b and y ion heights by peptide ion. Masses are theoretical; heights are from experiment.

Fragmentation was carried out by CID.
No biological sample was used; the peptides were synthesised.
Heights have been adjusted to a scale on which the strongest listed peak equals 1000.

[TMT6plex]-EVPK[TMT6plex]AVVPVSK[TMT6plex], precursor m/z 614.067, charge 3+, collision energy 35
330.218 40 y4²⁺
359.213 110 b1
376.276 40 y1
456.800 90 b4²⁺
458.281 130 b2
463.308 160 y2
464.805 30 y7²⁺
492.318 320 b5²⁺
541.852 710 b6²⁺
562.376 70 y3
591.387 880 b7²⁺
639.913 20 b8²⁺
643.434 10 y8²⁺
659.429 1000 y4
689.447 70 b9²⁺
691.960 370 y9²⁺
732.963 20 b10²⁺
741.495 160 y10²⁺
758.497 200 y5
857.566 40 y6
928.603 30 y7
983.629 10 b5
1082.697 30 b6
1181.766 50 b7

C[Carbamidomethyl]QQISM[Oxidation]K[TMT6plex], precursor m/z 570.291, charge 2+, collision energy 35
289.096 190 b2
376.276 240 y1
417.155 320 b3
426.247 60 y5²⁺
490.276 30 y6²⁺
523.311 180 y2
530.239 420 b4
610.343 1000 y3
617.271 50 b5
723.427 320 y4
764.307 50 b6
851.486 280 y5

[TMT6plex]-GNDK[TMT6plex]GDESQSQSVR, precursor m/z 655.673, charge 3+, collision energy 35
287.192 10 b1
361.219 20 y3
401.235 10 b2
437.263 60 b4²⁺
465.774 30 b5²⁺
489.278 10 y4
516.262 430 b3
518.239 20 y9²⁺
523.288 1000 b6²⁺
546.749 20 y10²⁺
576.310 40 y5
587.809 200 b7²⁺
631.325 80 b8²⁺
695.354 110 b9²⁺
704.369 40 y6
725.378 630 y11²⁺
738.870 70 b10²⁺
782.892 40 y12²⁺
791.401 160 y7
802.899 140 b11²⁺
839.913 10 y13²⁺
846.415 160 b12²⁺
895.950 210 b13²⁺
920.443 460 y8
1035.470 10 y9
1045.568 10 b6
1092.492 30 y10

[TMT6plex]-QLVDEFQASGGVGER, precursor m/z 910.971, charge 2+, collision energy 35
358.229 320 b1
361.183 30 y3
460.251 20 y4
471.313 310 b2
517.273 30 y5
570.381 250 b3
574.294 90 y6
661.326 130 y7
685.408 1000 b4
732.363 160 y8
814.451 290 b5
860.422 120 y9
961.519 140 b6
1007.490 310 y10
1089.578 190 b7
1136.533 940 y11
1160.615 140 b8
1247.647 70 b9
1251.560 410 y12
1304.668 30 b10
1350.628 290 y13
1361.690 60 b11
1460.758 80 b12
1463.713 330 y14
1517.780 20 b13
1646.822 140 b14

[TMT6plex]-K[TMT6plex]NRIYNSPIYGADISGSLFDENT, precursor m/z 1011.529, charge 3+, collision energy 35
429.290 20 b3²⁺
478.178 10 y4
485.832 10 b4²⁺
567.363 20 b5²⁺
587.428 40 b1
624.385 150 b6²⁺
625.246 50 y5
667.901 100 b7²⁺
701.471 30 b2
716.427 110 b8²⁺
738.330 30 y6
772.969 230 b9²⁺
825.362 20 y7
854.501 250 b10²⁺
857.572 20 b3
882.384 20 y8
883.012 70 b11²⁺
918.530 330 b12²⁺
969.416 110 y9
970.656 80 b4
976.044 1000 b13²⁺
1032.586 290 b14²⁺
1076.102 120 b15²⁺
1082.500 60 y10
1104.613 110 b16²⁺
1133.719 30 b5
1148.129 180 b17²⁺
1166.558 20 y21²⁺
1197.527 10 y11
1204.671 280 b18²⁺
1247.762 20 b6
1268.564 20 y12
1278.205 130 b19²⁺
1325.586 130 y13
1334.794 20 b7
1335.718 220 b20²⁺
1400.240 150 b21²⁺
1431.847 30 b8
1488.649 40 y14
1544.931 10 b9
1698.786 10 y16
1785.818 20 y17